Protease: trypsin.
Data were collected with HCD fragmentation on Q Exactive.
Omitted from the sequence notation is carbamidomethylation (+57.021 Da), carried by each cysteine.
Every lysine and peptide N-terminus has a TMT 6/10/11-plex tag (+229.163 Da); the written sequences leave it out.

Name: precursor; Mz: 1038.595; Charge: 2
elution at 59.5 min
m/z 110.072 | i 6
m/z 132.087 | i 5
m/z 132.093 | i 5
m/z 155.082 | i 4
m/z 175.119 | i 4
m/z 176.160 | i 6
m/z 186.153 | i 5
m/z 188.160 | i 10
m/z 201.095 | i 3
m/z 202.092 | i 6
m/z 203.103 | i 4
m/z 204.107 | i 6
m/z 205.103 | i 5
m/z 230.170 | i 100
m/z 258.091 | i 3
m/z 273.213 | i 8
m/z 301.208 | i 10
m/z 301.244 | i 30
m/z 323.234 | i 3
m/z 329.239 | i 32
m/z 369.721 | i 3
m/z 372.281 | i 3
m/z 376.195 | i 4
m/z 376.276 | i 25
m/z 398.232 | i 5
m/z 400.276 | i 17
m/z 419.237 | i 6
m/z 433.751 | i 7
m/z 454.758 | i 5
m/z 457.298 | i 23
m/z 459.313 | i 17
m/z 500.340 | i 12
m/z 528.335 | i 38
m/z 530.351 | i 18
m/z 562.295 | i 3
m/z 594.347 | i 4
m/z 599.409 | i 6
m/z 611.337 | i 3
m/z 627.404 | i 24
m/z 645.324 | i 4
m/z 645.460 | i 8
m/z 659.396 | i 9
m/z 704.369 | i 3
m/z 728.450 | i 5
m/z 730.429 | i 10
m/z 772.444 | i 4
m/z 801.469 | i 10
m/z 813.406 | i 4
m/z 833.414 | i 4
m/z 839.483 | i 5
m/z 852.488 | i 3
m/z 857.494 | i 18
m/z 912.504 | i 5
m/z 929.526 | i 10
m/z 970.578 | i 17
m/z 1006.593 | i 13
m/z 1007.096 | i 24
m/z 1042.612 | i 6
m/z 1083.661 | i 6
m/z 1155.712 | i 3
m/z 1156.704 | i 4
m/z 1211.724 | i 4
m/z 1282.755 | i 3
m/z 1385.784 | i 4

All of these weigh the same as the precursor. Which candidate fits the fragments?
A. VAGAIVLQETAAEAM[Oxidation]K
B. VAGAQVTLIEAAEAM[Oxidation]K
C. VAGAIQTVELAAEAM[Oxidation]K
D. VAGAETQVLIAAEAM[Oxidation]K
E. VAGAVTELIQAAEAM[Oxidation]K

The answer is E. Matching the b and y ions to the spectrum gives 8 for A, 8 for B, 8 for C, 8 for D and 13 for E.

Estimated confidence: 0.99
Ions assigned: whole tag (230.170); b4 (528.335); b1 (329.239); a1 (301.244); y1 (376.276); precursor-CH4SO²⁺+i (1007.096); b5 (627.404); b3 (457.298); b7 (857.494); y3-CH4SO (530.351); b2 (400.276); b8 (970.578); y2-CH4SO (459.313); precursor-CH4SO²⁺ (1006.593); a4 (500.340); y5-CH4SO (730.429); y7-CH4SO (929.526); y6-CH4SO (801.469); y4-CH4SO (659.396); a5 (599.409); b9 (1083.661); y8-CH4SO (1042.612); b7-H2O (839.483); b6 (728.450); y11-CH4SO (1385.784); b10 (1211.724); y3 (594.347); b11 (1282.755); a2 (372.281)